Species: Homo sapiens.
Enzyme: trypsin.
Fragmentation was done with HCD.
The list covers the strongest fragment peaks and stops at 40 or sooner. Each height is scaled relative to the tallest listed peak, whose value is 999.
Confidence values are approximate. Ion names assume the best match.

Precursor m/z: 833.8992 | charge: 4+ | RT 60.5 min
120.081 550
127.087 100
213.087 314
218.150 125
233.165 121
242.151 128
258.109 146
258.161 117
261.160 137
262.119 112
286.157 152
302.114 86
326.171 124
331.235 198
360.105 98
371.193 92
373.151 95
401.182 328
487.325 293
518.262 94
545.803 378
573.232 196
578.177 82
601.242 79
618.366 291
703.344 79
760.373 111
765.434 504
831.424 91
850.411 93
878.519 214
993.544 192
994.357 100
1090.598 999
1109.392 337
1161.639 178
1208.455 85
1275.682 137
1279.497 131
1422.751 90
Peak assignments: 120.081 (imm F), 213.087 (internal PD), 218.150 (y2), 233.165 (internal LF-CO), 242.151 (internal LQ), 258.109 (internal QE), 258.161 (a2), 261.160 (internal LF), 262.119 (internal FN), 286.157 (b2), 302.114 (internal WD), 326.171 (internal PDI), 331.235 (y3), 360.105 (internal DED), 371.193 (internal LQE), 401.182 (b3), 487.325 (y5), 518.262 (internal FLQE), 545.803 (y10^2), 601.242 (b5-H2O), 618.366 (y6), 765.434 (y7), 831.424 (y15-H2O^2), 878.519 (y8), 993.544 (y9), 994.357 (b8), 1090.598 (y10), 1109.392 (b9), 1161.639 (y11), 1208.455 (b10), 1275.682 (y12), 1279.497 (b11), 1422.751 (y13)
Candidates, best first:
#1 VWDMSMDEDVALFLQEFNAPDIFMGVLAK selected as M+1	probable
PTMs: none
Share of listed intensity explained: 90%
Source protein: Protein SAAL1 (SAAL1, Q96ER3)
Protein positions: 76-104
Protein's organism: Homo sapiens
Order not shown by the fragments: V1-W2, M4-E8, L12-E16, G25-V26, A28-K29